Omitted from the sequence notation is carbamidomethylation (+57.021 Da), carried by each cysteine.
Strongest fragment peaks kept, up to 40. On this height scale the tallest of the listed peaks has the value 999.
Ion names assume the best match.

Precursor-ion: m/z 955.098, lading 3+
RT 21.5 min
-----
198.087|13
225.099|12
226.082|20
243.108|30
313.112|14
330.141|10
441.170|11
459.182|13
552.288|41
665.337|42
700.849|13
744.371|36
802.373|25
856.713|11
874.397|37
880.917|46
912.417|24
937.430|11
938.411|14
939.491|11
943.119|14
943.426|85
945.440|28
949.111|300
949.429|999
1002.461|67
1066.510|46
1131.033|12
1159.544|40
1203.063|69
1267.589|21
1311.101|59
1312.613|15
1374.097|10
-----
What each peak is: {"y9++": 552.288, "y11++ +PE": 665.337, "y12++ +A": 700.849, "y13++ +S": 744.371, "y16++ +GSE": 880.917, "y17++ +E": 945.440, "y18++ +N": 1002.461, "y19++ +K": 1066.510, "y20++ +E": 1131.033, "y21++ +G": 1159.544, "y22++ +S": 1203.063, "y23++ +E": 1267.589, "y24++ +S": 1311.101, "y24+++": 874.397, "y25+++ +N": 912.417, "b2+ +QN": 243.108, "b3+ +S": 330.141, "b4+ +E": 459.182, "b2-H2O+": 225.099, "b2-NH3+": 226.082, "b3-NH3+": 313.112, "b4-H2O+": 441.170, "parent-NH3+++": 949.429}
Match: QNSESGEKNEGSESAPEGQAQQRRPY
ID confidence: 99%
Molecular formula: C114H179N39O48; Monoisotopic mass: 2862.2765 Da; From protein: Y-box-binding protein 1 (YBX1, P67809); Position in protein: 163-188; Neutral mass: 2862.272 Da; Residues the ladder does not order: G11-E13, P16-E17, G18-Y26

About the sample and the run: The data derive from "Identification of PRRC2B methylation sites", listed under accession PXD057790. In terms of species, the sample is from Homo sapiens. The sample: strain: HEK 293T; extract: chymotrypsin digest. Digestion enzyme: chymotrypsin. These are HCD spectra acquired on Q Exactive.